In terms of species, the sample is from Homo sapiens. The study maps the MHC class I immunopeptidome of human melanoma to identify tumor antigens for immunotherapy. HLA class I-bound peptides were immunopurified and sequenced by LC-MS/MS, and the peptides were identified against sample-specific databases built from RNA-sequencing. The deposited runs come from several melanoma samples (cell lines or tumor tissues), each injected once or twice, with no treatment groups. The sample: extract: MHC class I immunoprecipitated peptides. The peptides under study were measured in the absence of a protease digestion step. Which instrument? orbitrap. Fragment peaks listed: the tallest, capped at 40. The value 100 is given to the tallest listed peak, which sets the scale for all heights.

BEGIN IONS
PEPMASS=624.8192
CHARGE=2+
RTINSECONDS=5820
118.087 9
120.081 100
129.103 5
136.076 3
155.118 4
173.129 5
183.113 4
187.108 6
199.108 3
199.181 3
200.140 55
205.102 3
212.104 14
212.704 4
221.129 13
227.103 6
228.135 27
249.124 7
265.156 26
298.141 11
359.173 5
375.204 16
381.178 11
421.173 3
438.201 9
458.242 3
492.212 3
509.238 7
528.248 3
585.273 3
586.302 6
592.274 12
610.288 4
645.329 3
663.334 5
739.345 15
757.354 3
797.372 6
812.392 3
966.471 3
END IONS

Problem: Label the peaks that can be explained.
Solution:
118.09: y1 +V
265.16: y2 +F
663.33: y6
228.14: b2 +NI
375.20: b3 +F
586.30: b5 +PN
812.39: b7 +PE
645.33: y6-H2O
966.47: b9-H2O
200.14: a2
199.11: int PE-CO
212.10: int PN
221.13: int TF-CO
227.10: int PE
249.12: int TF
298.14: int PEA
359.17: int FPN
438.20: int PNPE
509.24: int PNPEA
610.29: int PNPEAT
120.08: Imm-F

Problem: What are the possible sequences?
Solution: {"NIFPNPEATFV": "99%"}

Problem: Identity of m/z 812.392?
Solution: m/z 812.392 represents b7, namely the first 7 residues (NIFPNPE), charge 1+.

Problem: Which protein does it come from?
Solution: FACT complex subunit SPT16 (SUPT16H, Q9Y5B9), residues 585 to 595.